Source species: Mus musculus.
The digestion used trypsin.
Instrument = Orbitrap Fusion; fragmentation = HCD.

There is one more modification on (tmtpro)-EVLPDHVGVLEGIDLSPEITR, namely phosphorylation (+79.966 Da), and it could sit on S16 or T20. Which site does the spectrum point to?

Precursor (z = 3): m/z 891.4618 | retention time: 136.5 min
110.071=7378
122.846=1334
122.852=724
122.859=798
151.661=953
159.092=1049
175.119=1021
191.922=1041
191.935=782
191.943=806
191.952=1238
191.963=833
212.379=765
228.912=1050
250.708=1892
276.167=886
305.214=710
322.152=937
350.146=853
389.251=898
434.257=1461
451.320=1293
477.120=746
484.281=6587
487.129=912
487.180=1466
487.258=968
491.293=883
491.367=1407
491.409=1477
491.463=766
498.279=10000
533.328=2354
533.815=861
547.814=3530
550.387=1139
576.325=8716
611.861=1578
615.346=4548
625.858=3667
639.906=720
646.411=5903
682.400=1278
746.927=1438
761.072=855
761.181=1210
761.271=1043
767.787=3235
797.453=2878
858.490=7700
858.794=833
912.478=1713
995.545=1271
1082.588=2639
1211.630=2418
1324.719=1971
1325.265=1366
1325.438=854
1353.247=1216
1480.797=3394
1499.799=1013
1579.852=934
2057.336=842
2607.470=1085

The modification sits at S16, so the peptide is (tmtpro)-EVLPDHVGVLEGIDLS(ph)PEITR. Compatible with y2 at 276.167, y3 at 389.251 and y5 at 615.346: S16. Not compatible: T20.

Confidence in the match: 99%
Labelled peaks: 498.28 b6(2+) | 576.33 b8(2+) | 858.49 b5 | 110.07 imm H | 646.41 b3 | 615.35 y5 | 625.86 b9(2+) | 547.81 b7(2+) | 1480.80 y14-H3PO4 | 797.45 y7-H3PO4 | 1082.59 y10-H3PO4 | 1211.63 y11-H3PO4 | 533.33 b2 | 1324.72 y12-H3PO4 | 912.48 y8-H3PO4 | 434.26 b1 | 746.93 b11(2+) | 682.40 b10(2+) | 995.55 b6 | 175.12 y1 | 389.25 y3 | 276.17 y2 | 350.15 internal-PDH | 305.21 intact tag